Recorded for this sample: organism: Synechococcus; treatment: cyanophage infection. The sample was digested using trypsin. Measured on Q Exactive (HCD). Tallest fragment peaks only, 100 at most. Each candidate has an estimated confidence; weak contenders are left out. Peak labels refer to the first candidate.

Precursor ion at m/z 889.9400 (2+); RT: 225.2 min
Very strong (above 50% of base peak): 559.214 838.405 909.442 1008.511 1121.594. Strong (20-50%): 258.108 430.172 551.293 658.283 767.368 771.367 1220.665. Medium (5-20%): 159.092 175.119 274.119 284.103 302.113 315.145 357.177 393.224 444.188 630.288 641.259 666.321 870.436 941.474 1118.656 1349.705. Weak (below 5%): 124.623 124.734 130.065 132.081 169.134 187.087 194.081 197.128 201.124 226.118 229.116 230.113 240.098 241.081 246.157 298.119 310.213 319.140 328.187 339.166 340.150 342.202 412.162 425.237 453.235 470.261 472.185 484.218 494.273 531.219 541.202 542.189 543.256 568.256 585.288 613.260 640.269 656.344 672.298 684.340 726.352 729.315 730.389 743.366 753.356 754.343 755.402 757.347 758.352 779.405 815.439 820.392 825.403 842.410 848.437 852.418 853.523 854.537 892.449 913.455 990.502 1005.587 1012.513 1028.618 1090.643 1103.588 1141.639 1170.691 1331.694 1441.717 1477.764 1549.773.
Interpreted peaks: no ion series assigned
Putative peptide: unassigned